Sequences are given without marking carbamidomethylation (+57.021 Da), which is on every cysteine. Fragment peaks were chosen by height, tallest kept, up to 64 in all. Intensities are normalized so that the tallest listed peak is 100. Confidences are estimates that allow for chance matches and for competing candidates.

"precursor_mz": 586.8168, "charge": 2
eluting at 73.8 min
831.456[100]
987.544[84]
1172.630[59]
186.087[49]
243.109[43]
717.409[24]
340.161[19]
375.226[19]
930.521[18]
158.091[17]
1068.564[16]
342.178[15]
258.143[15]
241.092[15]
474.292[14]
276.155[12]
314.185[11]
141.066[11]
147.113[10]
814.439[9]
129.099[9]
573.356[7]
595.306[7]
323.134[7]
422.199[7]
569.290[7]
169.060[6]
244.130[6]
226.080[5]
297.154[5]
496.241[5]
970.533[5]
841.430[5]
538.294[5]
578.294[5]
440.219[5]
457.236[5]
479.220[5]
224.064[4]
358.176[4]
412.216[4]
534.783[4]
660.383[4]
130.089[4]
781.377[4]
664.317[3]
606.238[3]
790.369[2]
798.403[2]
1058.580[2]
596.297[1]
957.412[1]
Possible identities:
1. NAGVNGSVVVEK | 0.99
Formula: C49H85N15O18; Calculated mass: 1171.6197 Da; Error: -0.6 ppm; Explained intensity: 76%; Cleavages seen: 11 of 11; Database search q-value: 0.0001; Order taken from the database: none
Ions assigned: y1-NH3 (130.09), y1 (147.11), a2 (158.09), b2-NH3 (169.06), b2 (186.09), b3-NH3 (226.08), b3 (243.11), GSV internal (244.13), y2-H2O (258.14), y2 (276.16), b4 (342.18), y3 (375.23), y4 (474.29), y5 (573.36), p-NH3 2+ (578.29), y6 (660.38), y7 (717.41), b9-NH3 (781.38), b9 (798.40), y8-NH3 (814.44), y8 (831.46), y9 (930.52), y10-NH3 (970.53), y10 (987.54), y11 (1058.58), p (1172.63)

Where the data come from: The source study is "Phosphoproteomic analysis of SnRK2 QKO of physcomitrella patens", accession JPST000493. Sample conditions: organism: Physcomitrella patens. Peptides were produced with trypsin as the protease. The measurements were made on TripleTOF 5600.